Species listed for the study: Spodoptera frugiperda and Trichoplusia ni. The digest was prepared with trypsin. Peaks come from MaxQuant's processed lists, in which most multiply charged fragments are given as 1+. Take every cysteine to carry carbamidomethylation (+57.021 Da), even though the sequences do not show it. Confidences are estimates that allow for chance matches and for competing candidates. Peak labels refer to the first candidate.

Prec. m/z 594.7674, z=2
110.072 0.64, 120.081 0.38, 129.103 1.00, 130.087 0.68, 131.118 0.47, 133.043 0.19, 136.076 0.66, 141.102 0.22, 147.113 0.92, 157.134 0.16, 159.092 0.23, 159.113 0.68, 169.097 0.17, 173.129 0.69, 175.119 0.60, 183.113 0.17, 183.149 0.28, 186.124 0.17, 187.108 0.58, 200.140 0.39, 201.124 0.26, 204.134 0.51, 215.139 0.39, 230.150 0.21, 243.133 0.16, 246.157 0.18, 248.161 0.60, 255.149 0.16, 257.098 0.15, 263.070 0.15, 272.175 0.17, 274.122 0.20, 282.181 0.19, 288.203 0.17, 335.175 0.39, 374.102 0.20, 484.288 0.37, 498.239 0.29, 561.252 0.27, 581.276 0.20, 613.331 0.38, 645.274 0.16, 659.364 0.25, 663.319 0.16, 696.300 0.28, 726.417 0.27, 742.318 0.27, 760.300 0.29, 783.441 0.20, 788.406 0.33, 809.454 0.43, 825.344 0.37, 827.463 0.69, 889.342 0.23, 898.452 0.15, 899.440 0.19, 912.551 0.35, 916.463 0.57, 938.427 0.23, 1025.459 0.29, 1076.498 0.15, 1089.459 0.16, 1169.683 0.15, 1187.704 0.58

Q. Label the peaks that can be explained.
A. 147.113: y1 | 204.134: y2 | 335.175: y3 | 498.239: y4 | 645.274: y5 | 760.300: y6 | 889.342: y7 | 1089.459: y9 | 187.108: b2 | 129.103: y1-H2O | 130.087: y1-NH3 | 186.124: y2-H2O | 581.276: y5-CH4SO | 696.300: y6-CH4SO | 825.344: y7-CH4SO | 938.427: y8-CH4SO | 1025.459: y9-CH4SO | 169.097: b2-H2O | 282.181: b3-H2O | 159.113: a2 | 136.076: imm(Y)

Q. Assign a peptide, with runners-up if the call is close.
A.
1. VSLEDM(+15.99)YMGK (99%)